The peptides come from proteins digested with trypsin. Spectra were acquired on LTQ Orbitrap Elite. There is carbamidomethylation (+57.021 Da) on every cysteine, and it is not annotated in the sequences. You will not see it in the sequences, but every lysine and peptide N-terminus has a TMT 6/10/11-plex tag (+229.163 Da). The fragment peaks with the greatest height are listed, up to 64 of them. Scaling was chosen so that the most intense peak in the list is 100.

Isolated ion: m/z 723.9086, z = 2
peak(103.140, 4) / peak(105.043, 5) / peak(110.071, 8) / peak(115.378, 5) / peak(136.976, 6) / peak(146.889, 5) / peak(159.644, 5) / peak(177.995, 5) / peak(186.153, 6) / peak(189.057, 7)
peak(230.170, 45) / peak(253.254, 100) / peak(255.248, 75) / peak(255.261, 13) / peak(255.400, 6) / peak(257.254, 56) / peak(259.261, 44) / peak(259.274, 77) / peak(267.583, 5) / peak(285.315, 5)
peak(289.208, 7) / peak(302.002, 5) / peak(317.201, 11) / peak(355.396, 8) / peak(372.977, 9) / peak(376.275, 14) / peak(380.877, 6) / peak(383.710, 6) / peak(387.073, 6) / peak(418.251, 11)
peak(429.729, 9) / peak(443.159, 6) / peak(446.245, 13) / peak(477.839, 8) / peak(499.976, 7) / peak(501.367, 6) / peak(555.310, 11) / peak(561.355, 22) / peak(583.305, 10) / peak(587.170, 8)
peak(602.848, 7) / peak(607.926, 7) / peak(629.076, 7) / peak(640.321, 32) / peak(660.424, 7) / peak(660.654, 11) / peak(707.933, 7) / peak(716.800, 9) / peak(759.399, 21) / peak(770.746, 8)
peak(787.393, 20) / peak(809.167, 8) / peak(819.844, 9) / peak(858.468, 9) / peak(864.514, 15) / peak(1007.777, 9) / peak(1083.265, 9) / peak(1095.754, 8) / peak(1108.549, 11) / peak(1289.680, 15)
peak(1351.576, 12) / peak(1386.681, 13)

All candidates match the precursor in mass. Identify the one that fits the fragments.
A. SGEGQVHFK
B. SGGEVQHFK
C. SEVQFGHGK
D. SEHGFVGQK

D, which is SEHGFVGQK. How many b and y ions does each candidate match? 2 for A, 2 for B, 3 for C and 9 for D.

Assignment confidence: near certain
Interpreted peaks:
- imm(H), 110.07
- tag ion, 230.17
- a1, 289.21
- b1, 317.20
- y1, 376.28
- a2, 418.25
- b2, 446.25
- a3, 555.31
- y3, 561.36
- b3, 583.31
- b4, 640.32
- y4, 660.42
- a5, 759.40
- b5, 787.39
- y6, 864.51